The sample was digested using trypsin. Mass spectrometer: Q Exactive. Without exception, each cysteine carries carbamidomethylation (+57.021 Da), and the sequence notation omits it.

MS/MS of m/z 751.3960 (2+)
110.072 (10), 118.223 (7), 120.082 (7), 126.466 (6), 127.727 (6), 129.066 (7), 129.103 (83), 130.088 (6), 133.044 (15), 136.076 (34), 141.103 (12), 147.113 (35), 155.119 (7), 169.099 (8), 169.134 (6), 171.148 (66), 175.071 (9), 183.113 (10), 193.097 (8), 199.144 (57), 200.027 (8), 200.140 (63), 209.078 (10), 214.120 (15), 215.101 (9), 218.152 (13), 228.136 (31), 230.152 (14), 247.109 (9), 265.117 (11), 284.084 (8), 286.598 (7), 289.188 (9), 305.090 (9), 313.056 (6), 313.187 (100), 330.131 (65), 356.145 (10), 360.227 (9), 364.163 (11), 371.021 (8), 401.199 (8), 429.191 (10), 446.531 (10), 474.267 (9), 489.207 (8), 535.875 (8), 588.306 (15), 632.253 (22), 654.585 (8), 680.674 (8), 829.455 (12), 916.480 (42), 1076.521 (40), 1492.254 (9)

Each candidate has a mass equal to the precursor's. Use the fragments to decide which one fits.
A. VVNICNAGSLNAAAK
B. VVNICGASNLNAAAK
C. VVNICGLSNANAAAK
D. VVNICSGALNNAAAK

D

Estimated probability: 99%
Peaks accounted for: 147.113 y1 | 218.152 y2 | 289.188 y3 | 360.227 y4 | 474.267 y5 | 588.306 y6 | 829.455 y9 | 916.480 y10 | 1076.521 y11 | 199.144 b2 | 313.187 b3 | 129.103 y1-H2O | 130.088 y1-NH3 | 200.140 y2-H2O | 171.148 a2 | 129.066 internal-GA | 214.120 internal-VN | 228.136 internal-NI | 305.090 internal-CSG | 133.044 imm. C(cam)